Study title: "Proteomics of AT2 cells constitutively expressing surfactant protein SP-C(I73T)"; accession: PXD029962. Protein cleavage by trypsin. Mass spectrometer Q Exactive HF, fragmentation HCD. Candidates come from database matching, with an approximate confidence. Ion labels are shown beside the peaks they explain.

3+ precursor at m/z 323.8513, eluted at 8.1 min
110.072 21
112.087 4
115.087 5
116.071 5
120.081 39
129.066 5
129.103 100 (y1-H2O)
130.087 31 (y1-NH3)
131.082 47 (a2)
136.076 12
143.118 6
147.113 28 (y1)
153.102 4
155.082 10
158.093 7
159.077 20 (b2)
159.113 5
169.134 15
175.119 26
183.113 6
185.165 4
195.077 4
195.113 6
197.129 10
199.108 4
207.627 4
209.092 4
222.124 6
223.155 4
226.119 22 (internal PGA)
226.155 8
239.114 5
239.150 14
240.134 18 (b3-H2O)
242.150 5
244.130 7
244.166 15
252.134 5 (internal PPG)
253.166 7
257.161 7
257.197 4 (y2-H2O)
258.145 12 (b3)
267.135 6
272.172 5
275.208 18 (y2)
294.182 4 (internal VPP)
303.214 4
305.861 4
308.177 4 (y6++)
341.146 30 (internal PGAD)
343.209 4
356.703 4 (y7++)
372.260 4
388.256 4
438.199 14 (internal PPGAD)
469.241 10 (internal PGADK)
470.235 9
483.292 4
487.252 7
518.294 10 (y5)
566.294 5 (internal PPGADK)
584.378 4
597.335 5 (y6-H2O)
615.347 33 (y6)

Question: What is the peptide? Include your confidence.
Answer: SAVPPGADKK
Assignment confidence: 99%

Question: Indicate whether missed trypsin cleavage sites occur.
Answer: 1 missed, following K9.

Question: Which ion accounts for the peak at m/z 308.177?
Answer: That's y6++ at m/z 308.177, in other words the last 6 residues (PGADKK), charge 2+.

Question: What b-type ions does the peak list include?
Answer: b2 and b3.